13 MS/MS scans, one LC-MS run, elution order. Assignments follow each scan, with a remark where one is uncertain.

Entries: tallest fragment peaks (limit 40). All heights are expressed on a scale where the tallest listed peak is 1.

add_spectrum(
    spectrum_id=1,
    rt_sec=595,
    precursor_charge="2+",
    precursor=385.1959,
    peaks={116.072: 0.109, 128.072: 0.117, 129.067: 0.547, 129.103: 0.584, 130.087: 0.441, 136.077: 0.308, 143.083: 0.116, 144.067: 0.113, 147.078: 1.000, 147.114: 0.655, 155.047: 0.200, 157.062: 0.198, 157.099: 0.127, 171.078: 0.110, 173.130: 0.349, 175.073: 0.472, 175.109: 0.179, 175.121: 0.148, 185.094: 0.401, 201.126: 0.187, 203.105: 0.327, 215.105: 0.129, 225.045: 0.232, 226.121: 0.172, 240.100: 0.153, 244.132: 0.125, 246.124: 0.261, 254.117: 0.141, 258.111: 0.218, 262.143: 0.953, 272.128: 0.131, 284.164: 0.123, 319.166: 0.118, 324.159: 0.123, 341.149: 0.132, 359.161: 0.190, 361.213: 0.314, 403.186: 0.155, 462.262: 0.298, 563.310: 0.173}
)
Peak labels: nothing assigned
Proposed peptide: none found

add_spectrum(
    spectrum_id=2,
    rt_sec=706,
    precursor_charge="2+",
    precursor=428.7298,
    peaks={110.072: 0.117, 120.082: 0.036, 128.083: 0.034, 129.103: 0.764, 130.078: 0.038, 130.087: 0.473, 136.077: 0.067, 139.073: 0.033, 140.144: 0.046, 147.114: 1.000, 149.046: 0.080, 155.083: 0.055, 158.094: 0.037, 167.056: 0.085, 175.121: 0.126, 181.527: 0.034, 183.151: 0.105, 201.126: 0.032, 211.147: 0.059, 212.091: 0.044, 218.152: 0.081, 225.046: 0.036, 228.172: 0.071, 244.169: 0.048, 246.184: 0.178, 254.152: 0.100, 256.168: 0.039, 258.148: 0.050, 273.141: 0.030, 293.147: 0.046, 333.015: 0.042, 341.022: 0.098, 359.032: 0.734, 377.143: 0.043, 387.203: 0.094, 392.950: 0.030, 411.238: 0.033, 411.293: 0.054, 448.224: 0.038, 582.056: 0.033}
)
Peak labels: nothing assigned
Proposed peptide: unknown

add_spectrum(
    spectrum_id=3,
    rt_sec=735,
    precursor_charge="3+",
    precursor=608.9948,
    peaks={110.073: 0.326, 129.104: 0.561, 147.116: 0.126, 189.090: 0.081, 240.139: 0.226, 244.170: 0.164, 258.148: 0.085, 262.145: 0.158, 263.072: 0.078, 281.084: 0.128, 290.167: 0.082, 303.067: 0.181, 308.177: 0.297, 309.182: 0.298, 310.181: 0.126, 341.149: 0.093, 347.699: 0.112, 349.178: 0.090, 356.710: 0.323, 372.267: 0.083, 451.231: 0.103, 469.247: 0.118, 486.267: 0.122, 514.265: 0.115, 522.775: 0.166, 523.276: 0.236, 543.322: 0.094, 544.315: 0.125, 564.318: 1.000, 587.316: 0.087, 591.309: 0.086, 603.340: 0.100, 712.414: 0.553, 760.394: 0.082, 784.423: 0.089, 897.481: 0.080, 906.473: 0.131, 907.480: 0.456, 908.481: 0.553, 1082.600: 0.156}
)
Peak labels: 147.116 y1 | 244.170 y2 | 372.267 y3 | 308.177 y5^2 | 712.414 y6 | 356.710 y6^2 | 1082.600 y10 | 784.423 y14^2 | 258.148 b2 | 486.267 b4 | 129.104 y1-H2O | 347.699 y6-H2O^2 | 240.139 b2-H2O | 603.340 parent-NH3^3 | 341.149 int PNE | 469.247 int PNEK
Proposed peptide: EKVEKEPTTAPNEKPK (90%)
Calculated mass: 1823.9629 Da
Backbone bonds with an ion: 8 of 15

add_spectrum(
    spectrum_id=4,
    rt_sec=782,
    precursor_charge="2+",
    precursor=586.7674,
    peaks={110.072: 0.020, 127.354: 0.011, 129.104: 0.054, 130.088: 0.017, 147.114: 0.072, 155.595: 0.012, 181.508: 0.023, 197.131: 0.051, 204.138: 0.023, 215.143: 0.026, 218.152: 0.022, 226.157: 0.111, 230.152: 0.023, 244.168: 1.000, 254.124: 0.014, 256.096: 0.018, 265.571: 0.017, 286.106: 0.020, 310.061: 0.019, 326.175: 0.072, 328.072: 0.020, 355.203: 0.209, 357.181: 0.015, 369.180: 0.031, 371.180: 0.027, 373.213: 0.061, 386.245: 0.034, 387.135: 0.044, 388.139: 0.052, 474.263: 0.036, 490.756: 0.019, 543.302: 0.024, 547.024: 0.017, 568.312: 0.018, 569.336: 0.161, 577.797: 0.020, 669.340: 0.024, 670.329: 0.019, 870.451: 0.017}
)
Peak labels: nothing assigned
Proposed peptide: unidentified

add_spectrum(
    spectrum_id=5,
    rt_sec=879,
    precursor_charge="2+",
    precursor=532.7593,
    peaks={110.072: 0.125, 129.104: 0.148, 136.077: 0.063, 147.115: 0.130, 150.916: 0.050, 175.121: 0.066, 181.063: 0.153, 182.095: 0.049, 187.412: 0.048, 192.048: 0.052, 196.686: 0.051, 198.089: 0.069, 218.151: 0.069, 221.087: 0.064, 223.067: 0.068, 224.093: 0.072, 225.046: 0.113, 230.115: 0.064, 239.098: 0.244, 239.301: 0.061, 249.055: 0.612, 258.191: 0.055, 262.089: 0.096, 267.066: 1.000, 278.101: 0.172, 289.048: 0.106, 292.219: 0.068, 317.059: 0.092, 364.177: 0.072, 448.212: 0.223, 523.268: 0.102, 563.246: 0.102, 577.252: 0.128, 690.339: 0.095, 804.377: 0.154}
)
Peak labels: nothing assigned
Proposed peptide: not identified

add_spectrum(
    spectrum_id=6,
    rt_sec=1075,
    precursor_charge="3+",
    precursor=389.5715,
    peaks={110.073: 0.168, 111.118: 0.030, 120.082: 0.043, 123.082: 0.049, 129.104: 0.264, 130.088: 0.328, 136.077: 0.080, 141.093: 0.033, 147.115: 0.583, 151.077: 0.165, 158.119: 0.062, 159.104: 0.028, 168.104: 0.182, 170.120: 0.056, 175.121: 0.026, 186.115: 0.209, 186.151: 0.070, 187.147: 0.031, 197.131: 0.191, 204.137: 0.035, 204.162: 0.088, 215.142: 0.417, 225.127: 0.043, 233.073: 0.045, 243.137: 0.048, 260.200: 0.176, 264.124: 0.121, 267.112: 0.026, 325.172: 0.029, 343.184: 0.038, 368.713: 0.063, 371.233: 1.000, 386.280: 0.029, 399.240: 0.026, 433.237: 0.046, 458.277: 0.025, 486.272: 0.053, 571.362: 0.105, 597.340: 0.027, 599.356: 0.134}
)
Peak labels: nothing assigned
Proposed peptide: not identified

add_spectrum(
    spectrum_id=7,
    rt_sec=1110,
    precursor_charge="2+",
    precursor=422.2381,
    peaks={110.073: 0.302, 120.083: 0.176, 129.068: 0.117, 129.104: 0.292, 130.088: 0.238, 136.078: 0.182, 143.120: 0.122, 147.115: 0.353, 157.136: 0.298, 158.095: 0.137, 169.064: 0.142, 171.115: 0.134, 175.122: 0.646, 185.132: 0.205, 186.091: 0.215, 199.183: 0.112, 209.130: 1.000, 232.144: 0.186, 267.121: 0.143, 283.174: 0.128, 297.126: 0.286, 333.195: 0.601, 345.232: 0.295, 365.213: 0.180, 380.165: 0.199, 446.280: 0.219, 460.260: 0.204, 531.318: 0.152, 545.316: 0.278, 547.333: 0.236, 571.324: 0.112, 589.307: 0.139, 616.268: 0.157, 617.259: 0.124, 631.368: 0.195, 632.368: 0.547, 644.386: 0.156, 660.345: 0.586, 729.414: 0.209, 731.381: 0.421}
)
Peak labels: nothing assigned
Proposed peptide: none found

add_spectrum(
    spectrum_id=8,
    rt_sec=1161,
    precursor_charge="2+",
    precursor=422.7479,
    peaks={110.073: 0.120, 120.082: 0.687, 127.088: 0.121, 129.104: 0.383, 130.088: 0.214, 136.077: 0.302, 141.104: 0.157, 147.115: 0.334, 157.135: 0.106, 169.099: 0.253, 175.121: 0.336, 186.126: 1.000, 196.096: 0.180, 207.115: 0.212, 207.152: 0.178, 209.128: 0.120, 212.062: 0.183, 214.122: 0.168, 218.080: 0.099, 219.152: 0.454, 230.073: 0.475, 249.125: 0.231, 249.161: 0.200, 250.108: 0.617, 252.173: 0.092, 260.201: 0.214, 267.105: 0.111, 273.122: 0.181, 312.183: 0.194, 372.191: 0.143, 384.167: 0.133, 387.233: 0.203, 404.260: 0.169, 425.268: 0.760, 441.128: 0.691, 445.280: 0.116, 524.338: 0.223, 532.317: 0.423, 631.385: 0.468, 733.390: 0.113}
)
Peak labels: 147.115 y1 | 260.201 y2 | 445.280 y4 | 532.317 y5 | 631.385 y6 | 214.122 b2 | 129.104 y1-H2O | 130.088 y1-NH3 | 186.126 a2 | 273.122 int SGQ | 372.191 int VSGQ
Proposed peptide: NVVSGQLK (90%)
Calculated mass: 843.4814 Da
Backbone bonds with an ion: 5 of 7

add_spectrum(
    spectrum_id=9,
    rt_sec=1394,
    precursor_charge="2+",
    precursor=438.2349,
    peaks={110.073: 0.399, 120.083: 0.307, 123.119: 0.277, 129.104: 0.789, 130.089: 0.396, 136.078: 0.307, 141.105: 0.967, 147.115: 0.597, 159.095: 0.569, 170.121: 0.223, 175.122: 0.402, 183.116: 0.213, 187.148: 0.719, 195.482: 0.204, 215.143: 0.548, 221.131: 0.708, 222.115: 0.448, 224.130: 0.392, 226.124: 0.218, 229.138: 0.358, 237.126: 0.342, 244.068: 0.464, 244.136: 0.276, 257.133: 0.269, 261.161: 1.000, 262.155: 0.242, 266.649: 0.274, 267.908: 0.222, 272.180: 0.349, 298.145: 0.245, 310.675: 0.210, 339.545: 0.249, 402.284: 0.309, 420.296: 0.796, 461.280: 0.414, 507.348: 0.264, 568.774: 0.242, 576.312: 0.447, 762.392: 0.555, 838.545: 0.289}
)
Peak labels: nothing assigned
Proposed peptide: no reliable match

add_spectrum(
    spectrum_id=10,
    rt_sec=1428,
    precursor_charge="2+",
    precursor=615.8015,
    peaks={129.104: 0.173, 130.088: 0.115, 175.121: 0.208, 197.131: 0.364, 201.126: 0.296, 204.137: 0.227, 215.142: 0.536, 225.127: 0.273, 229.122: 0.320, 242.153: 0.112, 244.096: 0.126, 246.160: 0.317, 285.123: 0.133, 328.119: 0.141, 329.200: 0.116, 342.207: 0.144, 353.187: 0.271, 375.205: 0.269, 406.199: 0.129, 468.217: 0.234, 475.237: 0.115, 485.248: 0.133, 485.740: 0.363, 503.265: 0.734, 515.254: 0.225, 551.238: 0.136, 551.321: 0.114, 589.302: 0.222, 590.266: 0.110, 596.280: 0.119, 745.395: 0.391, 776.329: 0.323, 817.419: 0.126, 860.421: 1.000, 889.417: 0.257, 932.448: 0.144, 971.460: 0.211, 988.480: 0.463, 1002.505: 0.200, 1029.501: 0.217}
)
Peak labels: 175.121 y1 | 246.160 y2 | 375.205 y3 | 503.265 y4 | 745.395 y6 | 860.421 y7 | 988.480 y8 | 971.460 y8-NH3 | 485.740 y8-H2O^2 | 225.127 b2-H2O | 353.187 b3-H2O | 468.217 b4-H2O | 215.142 a2 | 242.153 int LQ | 244.096 int QD
Proposed peptide: ELQDEIQEAR (99%)
Calculated mass: 1229.5888 Da
Backbone bonds with an ion: 7 of 9

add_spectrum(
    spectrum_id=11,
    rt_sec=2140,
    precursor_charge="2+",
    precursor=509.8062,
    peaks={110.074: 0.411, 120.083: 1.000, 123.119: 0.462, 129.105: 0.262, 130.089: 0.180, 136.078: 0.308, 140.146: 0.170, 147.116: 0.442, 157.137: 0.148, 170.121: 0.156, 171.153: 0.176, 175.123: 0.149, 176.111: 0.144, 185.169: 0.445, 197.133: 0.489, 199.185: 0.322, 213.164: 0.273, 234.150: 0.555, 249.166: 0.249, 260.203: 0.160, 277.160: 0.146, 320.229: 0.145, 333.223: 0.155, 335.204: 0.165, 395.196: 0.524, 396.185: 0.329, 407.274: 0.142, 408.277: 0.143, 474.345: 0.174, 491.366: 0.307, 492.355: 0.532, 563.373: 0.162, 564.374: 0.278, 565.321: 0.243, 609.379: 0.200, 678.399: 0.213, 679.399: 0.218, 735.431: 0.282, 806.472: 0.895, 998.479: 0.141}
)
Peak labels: 678.399 y6 | 120.083 immonium F
Proposed peptide: VLAGIGSFVR (60%)

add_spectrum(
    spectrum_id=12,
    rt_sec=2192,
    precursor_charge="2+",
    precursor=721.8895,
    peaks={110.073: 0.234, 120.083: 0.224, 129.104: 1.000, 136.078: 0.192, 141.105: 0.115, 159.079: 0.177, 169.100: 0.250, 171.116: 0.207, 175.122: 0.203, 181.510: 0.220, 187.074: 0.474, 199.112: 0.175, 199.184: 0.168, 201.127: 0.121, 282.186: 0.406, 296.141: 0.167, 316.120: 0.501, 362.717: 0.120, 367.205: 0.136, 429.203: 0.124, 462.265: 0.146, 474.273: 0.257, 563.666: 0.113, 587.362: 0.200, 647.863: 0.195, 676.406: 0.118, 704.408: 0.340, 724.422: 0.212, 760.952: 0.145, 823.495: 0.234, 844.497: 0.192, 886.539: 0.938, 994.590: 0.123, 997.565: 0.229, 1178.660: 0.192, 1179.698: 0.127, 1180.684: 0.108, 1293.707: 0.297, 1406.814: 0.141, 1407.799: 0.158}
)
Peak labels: 462.265 y4 | 886.539 y8 | 187.074 b2 | 316.120 b3 | 429.203 b4 | 129.104 y1-H2O | 997.565 y9-NH3 | 159.079 a2
Proposed peptide: GEELQPLTLSLDK (90%)
Calculated mass: 1441.7664 Da
Backbone bonds with an ion: 5 of 12

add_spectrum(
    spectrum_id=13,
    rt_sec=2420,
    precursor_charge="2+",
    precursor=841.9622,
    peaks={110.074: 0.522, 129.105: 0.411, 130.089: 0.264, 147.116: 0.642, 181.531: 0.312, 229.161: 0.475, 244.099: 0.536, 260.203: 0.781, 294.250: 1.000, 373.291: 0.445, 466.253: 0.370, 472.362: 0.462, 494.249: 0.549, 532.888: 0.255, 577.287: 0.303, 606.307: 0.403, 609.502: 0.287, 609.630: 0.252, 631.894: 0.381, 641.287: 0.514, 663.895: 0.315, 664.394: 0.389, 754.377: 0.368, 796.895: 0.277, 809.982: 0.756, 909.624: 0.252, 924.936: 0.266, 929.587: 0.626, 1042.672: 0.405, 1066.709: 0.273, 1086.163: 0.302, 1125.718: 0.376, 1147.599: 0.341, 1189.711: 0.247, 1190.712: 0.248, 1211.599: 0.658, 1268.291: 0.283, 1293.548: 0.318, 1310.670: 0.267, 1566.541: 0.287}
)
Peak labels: 929.587 y7 | 1042.672 y8 | 1310.670 b11
Proposed peptide: MSATSYIFRPRVVR (60%) / DGALHM(+15.99)IGTLADVLLK (5%)
The evidence is split between these peptides.

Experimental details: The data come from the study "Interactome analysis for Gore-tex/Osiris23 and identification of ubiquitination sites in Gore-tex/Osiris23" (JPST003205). The sample was obtained from Drosophila melanogaster. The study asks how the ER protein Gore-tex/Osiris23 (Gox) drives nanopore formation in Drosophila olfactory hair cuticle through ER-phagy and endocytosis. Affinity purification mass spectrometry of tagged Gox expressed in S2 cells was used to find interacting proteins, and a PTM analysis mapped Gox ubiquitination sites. Sample conditions: strain: Schneider 2 (S2) cells; material: cultured cells; medium: Sf-900II serum-free medium. Proteolysis: trypsin.